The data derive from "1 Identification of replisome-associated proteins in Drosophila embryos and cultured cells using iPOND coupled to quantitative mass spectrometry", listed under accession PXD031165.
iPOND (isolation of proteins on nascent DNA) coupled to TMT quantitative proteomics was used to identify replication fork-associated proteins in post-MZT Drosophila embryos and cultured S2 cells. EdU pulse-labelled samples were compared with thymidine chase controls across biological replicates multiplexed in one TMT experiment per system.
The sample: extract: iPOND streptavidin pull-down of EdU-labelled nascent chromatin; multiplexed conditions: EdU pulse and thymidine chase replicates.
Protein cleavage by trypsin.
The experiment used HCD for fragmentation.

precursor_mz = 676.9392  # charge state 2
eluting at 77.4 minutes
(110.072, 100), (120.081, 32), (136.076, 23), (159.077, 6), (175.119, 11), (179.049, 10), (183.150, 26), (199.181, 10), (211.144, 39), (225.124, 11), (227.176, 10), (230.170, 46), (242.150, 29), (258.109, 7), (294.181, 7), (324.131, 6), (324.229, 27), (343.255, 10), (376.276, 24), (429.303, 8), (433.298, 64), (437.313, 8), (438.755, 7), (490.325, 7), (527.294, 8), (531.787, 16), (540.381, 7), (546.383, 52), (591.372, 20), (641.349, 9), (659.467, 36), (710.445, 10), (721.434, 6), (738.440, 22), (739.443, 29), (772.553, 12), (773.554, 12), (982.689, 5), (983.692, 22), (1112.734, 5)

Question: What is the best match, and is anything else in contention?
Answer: LQEPLLLLGK[TMT6plex] [secure]

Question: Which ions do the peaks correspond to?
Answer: 225.124 (b2-17), 230.170 (cleaved tag), 242.150 (b2), 324.229 (internal-PLL), 376.276 (y1), 433.298 (y2), 437.313 (internal-PLLL), 546.383 (y3), 659.467 (y4), 772.553 (y5), 982.689 (y7)

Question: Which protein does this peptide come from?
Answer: Small ribosomal subunit protein uS9 (RpS16, Q9W237), residues 53 to 62.

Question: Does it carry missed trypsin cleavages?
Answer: Count: 0.

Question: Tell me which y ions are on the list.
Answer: y1, y2, y3, y4, y5 and y7.

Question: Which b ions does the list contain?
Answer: b2.